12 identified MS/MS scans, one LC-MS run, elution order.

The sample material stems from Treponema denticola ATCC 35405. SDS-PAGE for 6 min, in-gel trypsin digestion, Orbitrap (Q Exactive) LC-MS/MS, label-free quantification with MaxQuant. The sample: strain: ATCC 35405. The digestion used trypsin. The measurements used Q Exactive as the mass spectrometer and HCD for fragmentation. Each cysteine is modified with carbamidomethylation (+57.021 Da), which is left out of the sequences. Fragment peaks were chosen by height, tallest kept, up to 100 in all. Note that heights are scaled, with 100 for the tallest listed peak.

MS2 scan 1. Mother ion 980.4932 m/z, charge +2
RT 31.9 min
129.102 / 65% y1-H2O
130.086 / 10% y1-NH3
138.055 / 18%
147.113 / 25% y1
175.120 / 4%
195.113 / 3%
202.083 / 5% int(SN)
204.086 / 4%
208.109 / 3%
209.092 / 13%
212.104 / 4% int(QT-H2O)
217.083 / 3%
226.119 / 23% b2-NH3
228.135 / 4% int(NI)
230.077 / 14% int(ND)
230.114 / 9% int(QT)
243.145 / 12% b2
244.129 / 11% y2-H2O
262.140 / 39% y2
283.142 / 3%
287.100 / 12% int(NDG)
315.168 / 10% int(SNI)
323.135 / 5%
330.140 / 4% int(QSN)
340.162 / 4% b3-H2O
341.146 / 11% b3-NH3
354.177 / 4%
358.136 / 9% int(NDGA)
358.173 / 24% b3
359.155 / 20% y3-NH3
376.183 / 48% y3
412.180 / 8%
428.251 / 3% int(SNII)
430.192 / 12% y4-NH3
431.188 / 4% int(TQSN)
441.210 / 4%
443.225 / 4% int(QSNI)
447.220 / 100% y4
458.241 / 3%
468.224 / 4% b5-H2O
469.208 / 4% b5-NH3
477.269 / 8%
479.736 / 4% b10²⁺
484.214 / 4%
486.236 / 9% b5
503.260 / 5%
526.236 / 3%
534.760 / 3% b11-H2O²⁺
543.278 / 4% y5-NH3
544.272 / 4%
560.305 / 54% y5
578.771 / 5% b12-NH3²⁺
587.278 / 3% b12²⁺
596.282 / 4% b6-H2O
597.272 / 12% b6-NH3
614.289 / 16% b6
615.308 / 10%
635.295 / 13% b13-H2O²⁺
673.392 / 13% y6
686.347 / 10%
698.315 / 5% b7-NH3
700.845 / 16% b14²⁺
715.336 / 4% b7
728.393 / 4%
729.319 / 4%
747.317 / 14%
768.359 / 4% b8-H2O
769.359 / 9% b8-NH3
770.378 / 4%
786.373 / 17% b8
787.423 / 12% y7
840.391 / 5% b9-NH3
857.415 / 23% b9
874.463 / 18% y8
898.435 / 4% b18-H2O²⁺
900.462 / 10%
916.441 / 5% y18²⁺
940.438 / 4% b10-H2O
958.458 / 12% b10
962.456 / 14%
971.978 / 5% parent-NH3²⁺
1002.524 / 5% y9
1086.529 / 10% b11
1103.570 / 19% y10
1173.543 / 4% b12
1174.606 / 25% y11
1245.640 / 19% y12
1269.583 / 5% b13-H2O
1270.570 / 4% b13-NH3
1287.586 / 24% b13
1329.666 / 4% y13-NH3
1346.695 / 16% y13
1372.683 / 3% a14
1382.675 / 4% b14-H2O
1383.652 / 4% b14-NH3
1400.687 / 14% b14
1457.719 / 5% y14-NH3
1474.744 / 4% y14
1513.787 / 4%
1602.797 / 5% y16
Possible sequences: {"KNDGAQTAATQSNIIANDK": "99%"}

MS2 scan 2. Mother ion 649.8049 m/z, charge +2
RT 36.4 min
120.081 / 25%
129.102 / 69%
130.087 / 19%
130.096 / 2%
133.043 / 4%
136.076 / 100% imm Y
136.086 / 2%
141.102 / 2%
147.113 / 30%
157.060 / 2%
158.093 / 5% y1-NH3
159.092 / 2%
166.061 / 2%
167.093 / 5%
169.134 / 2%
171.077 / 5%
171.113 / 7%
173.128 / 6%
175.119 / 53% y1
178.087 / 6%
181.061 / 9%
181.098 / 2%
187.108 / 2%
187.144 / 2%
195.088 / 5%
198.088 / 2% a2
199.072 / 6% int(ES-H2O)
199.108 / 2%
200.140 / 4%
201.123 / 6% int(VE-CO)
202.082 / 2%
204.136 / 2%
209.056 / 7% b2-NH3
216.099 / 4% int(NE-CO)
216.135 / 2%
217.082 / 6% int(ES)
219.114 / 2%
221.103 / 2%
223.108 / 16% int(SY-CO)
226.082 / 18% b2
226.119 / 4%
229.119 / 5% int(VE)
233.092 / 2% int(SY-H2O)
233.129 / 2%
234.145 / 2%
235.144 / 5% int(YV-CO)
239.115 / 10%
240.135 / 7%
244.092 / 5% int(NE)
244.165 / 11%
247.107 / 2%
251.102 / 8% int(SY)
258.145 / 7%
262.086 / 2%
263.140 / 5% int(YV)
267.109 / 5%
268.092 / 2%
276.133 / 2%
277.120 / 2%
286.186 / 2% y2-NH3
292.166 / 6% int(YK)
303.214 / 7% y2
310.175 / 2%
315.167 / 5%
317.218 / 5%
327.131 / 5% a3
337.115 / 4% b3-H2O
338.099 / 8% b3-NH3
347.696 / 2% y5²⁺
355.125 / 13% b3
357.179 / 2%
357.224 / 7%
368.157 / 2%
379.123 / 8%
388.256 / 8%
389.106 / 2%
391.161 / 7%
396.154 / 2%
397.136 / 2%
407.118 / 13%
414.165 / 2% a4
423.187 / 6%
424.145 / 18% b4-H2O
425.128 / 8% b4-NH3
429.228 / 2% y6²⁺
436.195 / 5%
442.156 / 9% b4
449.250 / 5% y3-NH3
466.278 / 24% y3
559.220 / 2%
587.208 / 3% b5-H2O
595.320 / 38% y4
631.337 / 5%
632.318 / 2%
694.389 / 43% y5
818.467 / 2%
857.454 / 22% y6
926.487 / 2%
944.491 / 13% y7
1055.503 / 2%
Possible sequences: {"(-17.03)-QNESYVEYKR": "99%"}

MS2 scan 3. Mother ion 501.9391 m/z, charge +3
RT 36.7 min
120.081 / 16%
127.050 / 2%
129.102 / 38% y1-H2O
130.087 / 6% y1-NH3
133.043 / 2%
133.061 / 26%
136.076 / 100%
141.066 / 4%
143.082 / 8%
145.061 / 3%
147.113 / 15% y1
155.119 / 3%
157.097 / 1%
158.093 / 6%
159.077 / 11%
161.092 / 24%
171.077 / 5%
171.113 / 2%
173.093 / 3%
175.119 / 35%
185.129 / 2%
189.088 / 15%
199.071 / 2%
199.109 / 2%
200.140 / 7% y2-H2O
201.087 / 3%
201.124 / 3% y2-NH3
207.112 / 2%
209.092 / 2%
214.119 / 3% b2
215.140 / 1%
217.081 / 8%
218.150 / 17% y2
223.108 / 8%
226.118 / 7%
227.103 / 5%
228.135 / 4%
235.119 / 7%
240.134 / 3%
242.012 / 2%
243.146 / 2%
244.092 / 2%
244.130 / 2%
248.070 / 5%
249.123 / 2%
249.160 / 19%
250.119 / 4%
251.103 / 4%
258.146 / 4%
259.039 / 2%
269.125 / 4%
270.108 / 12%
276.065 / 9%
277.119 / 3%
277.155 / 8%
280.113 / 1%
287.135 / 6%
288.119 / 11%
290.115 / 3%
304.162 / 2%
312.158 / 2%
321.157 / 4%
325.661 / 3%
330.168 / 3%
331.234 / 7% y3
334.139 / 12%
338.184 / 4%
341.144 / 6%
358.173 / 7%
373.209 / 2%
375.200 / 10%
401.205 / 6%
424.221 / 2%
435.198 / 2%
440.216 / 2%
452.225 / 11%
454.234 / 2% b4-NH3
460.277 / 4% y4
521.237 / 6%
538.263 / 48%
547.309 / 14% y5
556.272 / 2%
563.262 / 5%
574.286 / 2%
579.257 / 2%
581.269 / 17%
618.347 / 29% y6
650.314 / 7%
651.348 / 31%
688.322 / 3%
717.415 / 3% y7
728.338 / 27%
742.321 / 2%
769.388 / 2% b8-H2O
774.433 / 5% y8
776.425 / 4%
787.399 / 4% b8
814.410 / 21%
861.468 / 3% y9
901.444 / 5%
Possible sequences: {"VNKETASGVASEIAK": "90%"}

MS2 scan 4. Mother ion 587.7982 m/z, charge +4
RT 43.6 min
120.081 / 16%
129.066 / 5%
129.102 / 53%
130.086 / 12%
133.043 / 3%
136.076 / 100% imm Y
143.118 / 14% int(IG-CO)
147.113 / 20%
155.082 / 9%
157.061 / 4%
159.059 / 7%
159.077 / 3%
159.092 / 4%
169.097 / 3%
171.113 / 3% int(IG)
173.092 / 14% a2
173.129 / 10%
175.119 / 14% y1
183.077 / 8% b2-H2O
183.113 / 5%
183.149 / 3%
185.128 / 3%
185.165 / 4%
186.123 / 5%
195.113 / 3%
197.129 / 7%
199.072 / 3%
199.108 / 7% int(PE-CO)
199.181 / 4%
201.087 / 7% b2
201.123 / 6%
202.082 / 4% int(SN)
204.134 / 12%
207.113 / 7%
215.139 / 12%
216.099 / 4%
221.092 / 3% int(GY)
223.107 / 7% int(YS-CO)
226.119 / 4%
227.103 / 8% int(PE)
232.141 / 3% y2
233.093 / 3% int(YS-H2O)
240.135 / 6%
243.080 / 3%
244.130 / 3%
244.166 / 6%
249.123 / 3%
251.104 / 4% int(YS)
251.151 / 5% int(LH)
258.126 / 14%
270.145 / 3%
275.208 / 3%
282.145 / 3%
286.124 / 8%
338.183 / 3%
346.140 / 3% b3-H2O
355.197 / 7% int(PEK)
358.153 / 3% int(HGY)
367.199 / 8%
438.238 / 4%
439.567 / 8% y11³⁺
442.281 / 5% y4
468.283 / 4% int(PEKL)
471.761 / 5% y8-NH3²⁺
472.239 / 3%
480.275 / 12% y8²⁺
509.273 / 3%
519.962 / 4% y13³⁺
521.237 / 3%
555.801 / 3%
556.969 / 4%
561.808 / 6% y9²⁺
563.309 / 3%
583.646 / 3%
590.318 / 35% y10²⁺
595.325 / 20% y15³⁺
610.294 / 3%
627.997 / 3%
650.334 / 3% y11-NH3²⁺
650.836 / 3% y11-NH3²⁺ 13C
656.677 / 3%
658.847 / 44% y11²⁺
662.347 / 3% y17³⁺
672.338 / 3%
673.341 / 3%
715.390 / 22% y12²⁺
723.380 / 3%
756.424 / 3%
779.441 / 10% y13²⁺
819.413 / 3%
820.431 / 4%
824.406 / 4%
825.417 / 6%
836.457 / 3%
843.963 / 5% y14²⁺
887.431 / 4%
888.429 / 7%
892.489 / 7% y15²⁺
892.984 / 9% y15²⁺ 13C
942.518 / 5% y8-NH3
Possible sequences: {"EAYSNPEKLHGYPYTRPIGR": "99%"}

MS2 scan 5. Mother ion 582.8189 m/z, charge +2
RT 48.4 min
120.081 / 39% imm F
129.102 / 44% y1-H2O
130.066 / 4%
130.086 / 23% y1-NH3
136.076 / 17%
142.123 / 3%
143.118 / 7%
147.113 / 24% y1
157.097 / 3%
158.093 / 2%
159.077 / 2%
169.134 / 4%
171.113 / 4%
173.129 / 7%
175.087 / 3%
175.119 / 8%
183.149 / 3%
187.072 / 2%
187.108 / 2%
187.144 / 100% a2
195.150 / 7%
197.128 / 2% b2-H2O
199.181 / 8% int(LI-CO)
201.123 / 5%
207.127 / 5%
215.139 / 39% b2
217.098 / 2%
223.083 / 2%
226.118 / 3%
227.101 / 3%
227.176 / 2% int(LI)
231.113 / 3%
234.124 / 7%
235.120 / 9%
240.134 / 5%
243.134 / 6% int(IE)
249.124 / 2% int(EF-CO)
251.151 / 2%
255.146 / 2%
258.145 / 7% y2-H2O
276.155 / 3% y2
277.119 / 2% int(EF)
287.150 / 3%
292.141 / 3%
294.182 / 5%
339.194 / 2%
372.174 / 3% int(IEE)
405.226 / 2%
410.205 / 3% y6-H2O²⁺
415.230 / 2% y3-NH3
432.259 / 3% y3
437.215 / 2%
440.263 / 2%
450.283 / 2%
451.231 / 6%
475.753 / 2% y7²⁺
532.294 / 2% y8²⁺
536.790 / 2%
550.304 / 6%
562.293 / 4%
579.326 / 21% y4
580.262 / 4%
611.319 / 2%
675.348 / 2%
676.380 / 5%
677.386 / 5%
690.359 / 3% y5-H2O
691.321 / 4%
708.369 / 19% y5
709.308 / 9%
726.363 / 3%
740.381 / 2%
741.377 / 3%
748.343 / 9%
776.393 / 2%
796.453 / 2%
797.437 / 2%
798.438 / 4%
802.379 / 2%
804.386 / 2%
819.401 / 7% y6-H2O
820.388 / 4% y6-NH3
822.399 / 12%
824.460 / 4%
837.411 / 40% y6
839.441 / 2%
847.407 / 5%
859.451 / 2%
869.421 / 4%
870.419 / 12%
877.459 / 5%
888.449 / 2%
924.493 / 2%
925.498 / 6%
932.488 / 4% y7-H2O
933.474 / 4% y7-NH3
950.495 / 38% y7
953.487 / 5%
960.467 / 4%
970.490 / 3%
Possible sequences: {"TLIEEFREK": "99%"}

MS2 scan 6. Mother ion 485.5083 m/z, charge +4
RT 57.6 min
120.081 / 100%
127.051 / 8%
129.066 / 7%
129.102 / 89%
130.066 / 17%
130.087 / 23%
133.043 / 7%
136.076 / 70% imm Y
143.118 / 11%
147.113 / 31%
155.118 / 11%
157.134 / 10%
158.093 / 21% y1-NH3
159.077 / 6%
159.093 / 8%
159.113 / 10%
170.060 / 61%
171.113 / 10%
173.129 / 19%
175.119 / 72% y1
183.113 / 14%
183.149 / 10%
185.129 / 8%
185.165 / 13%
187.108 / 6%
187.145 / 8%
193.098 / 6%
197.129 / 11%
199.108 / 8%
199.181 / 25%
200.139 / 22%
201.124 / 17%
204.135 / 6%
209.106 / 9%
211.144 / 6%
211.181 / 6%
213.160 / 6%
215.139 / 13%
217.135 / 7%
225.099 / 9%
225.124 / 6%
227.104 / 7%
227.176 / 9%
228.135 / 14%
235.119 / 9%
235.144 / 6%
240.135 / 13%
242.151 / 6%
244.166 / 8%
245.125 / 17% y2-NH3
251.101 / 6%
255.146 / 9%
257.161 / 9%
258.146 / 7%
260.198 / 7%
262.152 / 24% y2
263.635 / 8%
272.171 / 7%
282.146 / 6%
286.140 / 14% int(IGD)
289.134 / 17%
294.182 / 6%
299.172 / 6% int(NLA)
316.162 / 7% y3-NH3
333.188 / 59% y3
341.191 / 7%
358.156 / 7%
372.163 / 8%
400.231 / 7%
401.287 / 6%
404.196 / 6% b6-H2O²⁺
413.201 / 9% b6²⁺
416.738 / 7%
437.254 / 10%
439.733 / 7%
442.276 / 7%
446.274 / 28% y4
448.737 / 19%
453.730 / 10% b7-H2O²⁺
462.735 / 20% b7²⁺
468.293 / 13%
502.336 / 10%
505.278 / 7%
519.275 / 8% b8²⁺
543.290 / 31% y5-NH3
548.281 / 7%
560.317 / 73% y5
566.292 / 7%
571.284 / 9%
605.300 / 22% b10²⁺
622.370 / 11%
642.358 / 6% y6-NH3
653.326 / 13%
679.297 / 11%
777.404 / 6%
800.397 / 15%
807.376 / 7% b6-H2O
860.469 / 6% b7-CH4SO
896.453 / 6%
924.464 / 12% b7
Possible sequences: {"KRM(+15.99)EYTVIGDAVNLASR": "99%"}

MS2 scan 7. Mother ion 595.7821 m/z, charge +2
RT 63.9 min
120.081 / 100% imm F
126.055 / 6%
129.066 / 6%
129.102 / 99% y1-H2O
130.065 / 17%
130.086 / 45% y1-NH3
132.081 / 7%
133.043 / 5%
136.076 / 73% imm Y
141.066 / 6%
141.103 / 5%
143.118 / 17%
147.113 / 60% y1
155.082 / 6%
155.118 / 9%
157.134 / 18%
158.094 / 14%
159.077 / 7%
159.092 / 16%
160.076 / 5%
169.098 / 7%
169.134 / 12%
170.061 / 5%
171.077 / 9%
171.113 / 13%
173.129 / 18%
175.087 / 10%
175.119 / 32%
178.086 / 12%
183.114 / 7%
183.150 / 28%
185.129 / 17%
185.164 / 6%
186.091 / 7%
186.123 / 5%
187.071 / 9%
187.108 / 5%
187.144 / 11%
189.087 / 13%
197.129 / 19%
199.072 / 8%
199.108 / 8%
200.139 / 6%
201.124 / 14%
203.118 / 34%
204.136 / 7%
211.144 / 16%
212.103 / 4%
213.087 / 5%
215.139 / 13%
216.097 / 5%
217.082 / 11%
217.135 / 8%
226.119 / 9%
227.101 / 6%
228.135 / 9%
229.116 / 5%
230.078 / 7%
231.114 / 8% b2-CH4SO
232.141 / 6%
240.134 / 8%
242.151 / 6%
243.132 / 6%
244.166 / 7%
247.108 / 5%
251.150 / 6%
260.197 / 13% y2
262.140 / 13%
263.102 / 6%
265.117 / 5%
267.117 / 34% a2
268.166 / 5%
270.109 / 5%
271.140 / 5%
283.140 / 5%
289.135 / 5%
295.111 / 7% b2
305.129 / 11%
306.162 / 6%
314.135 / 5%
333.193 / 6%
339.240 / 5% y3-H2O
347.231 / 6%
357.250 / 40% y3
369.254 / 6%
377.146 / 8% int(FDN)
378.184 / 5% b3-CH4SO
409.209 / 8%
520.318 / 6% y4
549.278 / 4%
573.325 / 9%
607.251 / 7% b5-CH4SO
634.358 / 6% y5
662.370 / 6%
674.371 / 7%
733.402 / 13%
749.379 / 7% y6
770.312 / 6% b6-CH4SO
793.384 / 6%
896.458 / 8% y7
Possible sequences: {"M(+15.99)FFDNYPIK": "99%"}

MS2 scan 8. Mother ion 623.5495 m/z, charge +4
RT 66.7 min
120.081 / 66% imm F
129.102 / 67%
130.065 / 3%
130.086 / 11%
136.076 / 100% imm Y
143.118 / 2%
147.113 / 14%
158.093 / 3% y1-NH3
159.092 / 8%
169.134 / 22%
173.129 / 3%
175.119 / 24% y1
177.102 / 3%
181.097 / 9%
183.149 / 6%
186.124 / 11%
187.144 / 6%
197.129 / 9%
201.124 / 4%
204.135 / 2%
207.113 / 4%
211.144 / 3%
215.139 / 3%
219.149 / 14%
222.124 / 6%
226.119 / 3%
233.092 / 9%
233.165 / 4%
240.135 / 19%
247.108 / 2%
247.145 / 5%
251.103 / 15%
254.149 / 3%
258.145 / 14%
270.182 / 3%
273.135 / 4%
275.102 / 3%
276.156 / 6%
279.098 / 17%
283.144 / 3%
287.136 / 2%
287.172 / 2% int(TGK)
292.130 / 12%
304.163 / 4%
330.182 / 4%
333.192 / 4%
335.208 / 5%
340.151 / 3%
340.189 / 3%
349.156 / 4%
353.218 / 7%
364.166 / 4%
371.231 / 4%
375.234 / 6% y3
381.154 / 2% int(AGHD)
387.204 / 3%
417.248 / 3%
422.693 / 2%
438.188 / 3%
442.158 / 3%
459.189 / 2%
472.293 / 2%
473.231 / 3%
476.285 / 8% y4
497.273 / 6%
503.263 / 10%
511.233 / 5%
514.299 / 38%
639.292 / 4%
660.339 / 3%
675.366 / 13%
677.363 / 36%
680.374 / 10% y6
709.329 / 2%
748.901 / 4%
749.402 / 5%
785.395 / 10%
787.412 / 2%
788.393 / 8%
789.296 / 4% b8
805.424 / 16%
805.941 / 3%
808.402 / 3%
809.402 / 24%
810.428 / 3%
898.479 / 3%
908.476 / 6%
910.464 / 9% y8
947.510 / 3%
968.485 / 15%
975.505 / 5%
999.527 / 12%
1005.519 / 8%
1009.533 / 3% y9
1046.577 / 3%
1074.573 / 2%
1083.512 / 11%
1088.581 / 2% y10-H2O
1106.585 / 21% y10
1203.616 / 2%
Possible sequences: {"M(+15.99)GAGHDGFFYTGKPVTEGFTSIR": "90%"}

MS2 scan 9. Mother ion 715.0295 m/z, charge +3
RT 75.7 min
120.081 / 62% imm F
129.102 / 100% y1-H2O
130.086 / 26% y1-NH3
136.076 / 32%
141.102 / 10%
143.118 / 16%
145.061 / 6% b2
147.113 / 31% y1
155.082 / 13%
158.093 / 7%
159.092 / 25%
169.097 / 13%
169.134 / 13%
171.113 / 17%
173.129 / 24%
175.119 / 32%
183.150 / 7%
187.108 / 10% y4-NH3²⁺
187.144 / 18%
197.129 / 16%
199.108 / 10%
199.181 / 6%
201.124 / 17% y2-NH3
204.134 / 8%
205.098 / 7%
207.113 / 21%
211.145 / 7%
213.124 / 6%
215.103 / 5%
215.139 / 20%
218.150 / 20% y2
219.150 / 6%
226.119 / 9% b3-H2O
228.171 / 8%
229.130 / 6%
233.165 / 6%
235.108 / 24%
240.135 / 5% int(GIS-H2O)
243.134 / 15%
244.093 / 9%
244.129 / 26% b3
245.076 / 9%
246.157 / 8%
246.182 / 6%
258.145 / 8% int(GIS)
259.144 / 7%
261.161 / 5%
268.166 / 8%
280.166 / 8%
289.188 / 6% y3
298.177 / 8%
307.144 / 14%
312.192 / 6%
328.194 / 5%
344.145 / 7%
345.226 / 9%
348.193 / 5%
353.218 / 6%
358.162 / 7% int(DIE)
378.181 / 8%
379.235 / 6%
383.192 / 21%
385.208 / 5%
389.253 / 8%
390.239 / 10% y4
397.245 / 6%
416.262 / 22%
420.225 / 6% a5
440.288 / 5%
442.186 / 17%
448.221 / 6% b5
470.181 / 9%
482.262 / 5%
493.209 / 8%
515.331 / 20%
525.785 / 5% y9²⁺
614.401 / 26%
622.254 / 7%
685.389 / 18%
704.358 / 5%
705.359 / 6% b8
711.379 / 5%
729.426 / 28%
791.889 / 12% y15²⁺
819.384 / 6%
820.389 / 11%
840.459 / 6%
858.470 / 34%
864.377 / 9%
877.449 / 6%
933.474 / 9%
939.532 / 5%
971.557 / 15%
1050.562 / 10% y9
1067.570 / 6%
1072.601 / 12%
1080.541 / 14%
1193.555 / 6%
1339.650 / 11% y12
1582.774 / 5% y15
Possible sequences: {"SGVFGISGVSSDFRDIETAAK": "99%"}
Probable co-eluting peptide: VKPVTVTGSSLTIEDVVAVAR, charge 3, m/z 714.41; its peaks: y1 175.12, b2 228.17, y2 246.16, y3 345.23, y4 416.26, y5 515.33, y6 614.40, y7 729.43, y8 858.47, y9 971.56, y10 1072.60

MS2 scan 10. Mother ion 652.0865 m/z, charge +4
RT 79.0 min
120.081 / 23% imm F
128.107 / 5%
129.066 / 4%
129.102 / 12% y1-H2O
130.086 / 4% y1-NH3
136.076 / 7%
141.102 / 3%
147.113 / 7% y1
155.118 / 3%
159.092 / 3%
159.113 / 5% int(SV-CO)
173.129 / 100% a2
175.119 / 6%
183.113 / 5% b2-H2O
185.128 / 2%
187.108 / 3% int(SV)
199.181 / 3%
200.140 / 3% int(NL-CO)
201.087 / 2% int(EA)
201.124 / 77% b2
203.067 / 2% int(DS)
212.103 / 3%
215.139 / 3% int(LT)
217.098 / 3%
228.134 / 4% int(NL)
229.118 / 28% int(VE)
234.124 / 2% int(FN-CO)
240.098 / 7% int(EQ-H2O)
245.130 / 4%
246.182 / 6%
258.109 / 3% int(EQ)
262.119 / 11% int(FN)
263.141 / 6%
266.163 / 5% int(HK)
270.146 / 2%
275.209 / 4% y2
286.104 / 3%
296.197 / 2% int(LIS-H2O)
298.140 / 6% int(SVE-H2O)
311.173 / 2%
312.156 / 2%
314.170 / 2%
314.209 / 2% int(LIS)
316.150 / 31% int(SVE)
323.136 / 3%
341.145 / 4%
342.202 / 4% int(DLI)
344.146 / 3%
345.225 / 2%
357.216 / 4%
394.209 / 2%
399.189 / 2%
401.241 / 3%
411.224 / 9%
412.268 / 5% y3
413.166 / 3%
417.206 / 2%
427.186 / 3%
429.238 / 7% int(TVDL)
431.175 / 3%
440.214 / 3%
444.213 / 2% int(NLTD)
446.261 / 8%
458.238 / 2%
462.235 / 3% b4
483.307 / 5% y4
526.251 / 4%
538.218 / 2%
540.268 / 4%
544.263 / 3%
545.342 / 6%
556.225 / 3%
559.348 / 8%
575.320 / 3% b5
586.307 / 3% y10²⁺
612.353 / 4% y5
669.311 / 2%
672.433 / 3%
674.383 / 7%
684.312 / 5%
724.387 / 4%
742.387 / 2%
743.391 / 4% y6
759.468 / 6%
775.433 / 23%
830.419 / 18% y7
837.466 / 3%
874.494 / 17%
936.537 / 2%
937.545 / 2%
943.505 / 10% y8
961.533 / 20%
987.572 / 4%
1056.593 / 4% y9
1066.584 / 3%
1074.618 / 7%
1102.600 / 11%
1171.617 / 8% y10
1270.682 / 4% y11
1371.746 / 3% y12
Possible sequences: {"TVFNLTDSVEQTVDLISMEAHKK": "99%"}

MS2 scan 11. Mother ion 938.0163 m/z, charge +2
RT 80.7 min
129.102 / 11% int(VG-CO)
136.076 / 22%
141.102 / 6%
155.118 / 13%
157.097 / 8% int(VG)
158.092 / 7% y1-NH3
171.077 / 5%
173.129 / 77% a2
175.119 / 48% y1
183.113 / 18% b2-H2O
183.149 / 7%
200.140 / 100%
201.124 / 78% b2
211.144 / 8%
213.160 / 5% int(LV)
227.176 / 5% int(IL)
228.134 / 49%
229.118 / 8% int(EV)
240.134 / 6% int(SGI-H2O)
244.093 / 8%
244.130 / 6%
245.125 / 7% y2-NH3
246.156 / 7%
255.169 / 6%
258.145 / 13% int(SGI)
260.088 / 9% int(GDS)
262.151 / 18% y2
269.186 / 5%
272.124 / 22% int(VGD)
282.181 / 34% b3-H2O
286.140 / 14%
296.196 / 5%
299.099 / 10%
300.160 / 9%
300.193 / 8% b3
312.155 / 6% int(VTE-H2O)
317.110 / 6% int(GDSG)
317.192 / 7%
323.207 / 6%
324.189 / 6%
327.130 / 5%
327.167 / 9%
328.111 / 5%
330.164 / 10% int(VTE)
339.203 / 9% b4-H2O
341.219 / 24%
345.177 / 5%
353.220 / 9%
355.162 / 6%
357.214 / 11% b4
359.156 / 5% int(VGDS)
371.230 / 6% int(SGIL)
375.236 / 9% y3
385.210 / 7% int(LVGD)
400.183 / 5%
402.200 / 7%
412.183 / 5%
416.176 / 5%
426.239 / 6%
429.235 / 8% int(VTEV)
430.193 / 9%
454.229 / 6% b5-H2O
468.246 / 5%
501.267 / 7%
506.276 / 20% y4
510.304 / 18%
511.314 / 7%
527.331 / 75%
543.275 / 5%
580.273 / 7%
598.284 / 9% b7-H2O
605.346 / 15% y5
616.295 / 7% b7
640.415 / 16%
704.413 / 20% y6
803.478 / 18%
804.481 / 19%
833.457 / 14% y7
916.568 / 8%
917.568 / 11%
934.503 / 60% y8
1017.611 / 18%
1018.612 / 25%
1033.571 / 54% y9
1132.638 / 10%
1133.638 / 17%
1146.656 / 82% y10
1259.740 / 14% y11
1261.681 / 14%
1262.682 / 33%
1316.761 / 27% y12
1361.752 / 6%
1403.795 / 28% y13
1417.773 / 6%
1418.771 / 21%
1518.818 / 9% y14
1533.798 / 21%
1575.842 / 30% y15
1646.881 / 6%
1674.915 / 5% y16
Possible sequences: {"SLVGDSGILVTEVVMISR": "99%"}

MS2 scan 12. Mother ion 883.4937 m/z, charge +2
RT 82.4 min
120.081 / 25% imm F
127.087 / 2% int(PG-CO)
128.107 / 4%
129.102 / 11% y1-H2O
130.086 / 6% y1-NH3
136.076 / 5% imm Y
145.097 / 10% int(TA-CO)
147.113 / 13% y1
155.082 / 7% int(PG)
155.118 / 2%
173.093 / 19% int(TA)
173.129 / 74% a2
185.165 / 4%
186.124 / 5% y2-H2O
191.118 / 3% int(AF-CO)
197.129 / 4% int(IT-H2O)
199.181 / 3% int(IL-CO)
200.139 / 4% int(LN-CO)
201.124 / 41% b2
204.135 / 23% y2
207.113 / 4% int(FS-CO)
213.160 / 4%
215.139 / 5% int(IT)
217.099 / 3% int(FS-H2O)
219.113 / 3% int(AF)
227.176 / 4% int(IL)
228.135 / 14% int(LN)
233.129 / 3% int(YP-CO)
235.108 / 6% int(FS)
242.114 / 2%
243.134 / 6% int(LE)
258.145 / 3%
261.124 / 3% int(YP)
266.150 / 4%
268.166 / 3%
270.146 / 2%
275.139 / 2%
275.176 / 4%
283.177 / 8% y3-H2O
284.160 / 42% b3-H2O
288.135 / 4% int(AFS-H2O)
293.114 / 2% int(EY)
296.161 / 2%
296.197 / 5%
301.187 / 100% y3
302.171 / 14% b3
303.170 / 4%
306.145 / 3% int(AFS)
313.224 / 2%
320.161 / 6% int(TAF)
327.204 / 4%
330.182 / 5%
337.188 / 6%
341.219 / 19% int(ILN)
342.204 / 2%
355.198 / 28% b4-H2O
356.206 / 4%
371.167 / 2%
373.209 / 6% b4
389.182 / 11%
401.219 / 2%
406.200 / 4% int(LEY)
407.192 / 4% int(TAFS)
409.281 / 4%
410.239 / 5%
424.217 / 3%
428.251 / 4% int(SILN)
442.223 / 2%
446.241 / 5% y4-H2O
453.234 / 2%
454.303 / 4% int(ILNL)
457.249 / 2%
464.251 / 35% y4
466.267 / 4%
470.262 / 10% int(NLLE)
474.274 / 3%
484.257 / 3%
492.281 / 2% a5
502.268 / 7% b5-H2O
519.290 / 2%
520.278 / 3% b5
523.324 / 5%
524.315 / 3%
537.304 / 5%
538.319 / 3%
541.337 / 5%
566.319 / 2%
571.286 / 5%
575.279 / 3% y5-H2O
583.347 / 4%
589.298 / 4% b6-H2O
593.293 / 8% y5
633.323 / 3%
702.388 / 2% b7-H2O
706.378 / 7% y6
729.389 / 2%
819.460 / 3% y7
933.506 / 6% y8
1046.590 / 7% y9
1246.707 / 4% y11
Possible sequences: {"SITAFSILNLLEYPGK": "99%"}